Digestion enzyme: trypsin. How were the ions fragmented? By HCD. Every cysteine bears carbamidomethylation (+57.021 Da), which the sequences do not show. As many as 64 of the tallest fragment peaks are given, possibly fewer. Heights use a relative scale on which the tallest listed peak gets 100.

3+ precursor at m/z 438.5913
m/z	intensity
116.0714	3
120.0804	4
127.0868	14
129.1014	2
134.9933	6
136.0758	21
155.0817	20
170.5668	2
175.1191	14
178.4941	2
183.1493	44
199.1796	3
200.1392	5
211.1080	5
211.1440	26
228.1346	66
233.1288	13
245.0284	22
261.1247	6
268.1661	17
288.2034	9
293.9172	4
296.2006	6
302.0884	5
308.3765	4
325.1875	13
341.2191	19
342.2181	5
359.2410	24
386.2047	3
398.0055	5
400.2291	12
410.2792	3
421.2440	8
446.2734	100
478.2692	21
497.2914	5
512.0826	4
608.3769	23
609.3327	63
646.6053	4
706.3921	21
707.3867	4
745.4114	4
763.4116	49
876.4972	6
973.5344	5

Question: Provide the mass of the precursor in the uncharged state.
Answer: 1312.752 Da, obtained as 3 × (m/z − 1.00728).

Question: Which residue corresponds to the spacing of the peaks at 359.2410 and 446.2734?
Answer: Between the peaks lies a gap of 87.0324, matching serine (S), for which the residue mass is 87.0320.

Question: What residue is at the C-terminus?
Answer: Arginine, symbol R.

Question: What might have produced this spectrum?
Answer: INIPIGPYSALR (near certain, 99%)

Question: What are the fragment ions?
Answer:
127.0868 → internal GP-CO
136.0758 → imm(Y)
155.0817 → internal GP
175.1191 → y(1)
183.1493 → internal IP-CO
200.1392 → a(2)
211.1080 → b(2)-NH3
211.1440 → internal IP
228.1346 → b(2)
233.1288 → internal PY-CO
261.1247 → internal PY
268.1661 → internal PIG
288.2034 → y(2)
325.1875 → y(9)+++
341.2191 → b(3)
342.2181 → y(3)-NH3
359.2410 → y(3)
421.2440 → b(4)-NH3
446.2734 → y(4)
478.2692 → y(9)-H2O++
608.3769 → b(6)
609.3327 → y(5)
706.3921 → y(6)
763.4116 → y(7)
876.4972 → y(8)